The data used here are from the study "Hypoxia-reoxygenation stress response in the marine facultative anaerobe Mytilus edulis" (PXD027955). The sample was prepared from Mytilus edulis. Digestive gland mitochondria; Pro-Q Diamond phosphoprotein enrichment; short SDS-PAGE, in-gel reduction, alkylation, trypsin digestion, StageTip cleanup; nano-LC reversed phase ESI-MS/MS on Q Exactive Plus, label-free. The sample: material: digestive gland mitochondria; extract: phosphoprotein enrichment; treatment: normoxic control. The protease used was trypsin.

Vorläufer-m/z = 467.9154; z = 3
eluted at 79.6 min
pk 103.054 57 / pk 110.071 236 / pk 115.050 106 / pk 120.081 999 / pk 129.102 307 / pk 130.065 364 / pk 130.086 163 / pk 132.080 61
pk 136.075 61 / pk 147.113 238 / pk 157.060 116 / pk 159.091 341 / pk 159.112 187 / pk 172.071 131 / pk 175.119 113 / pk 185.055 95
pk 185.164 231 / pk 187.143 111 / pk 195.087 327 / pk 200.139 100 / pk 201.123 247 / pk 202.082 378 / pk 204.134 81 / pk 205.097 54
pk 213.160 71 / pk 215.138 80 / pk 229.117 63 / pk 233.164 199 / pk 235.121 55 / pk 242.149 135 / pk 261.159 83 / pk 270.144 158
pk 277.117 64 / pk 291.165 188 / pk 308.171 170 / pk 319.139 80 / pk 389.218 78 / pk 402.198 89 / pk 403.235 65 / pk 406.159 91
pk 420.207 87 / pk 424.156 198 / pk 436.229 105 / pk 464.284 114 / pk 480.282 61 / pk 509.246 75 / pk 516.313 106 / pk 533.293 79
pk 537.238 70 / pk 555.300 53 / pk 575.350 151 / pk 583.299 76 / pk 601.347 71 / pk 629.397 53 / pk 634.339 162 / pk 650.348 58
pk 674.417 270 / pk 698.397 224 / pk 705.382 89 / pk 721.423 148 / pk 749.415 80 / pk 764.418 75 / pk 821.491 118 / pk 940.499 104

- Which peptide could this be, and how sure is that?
  SNIFGNAPHGLFK (very high)

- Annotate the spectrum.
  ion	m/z
imm. H	110.071
imm. F	120.081
y_1-H2O	129.102
y_1-NH3	130.086
y_1	147.113
b_2-NH3	185.055
b_2	202.082
y_3(2+)	204.134
int. HGL	308.171
int. FGN	319.139
y_4	464.284
y_5	601.347
y_6	698.397
y_9	940.499

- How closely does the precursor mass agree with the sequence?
  Taking 467.9140 as the calculated m/z, the error equals +3.1 ppm.

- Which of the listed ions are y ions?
  y1, y3, y4, y5, y6 and y9.

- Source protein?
  Large ribosomal subunit protein mL46 (MEDL_8385, A0A8S3QBV8), residues 198 to 210.